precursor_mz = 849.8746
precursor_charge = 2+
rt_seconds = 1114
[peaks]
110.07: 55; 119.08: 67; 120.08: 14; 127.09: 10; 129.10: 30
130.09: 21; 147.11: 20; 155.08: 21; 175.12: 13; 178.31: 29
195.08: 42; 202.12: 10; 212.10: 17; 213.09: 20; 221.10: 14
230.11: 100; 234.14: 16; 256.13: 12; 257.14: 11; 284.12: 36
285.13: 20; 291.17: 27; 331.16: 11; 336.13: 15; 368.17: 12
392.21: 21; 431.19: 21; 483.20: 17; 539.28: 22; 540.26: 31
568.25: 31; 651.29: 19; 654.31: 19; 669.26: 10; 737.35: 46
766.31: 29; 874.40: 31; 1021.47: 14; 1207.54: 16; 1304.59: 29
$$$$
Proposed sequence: TQTPGEFHM[+15.9949]DFTGSK
Match probability: 0.98
Modified residues: oxidation on M9; Chemical formula: C73H107N19O26S; Calculated mass: 1697.7355 Da; Precursor mass error: -0.5 ppm; Share of listed intensity explained: 64%; Cleavages seen: 8 of 14; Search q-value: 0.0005; Peptide ends: one end was not made by the enzyme
Fragment matches:
147.11 y(1)
234.14 y(2)
291.17 y(3)
392.21 y(4)
539.28 y(5)
654.31 y(6)
230.11 b(2)
331.16 b(3)
129.10 y(1)-H2O
130.09 y(1)-NH3
737.35 y(7)-CH4SO
874.40 y(8)-CH4SO
1021.47 y(9)-CH4SO
1207.54 y(11)-CH4SO
1304.59 y(12)-CH4SO
212.10 b(2)-H2O
213.09 b(2)-NH3
202.12 a(2)
256.13 internal-TPG
284.12 internal-PGE
431.19 internal-PGEF
568.25 internal-PGEFH
110.07 Imm-H
120.08 Imm-F

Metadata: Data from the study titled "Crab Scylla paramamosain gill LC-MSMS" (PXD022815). Biological source: Scylla paramamosain. The protein sample was treated with trypsin for digestion. Setup: Orbitrap Fusion Lumos, HCD.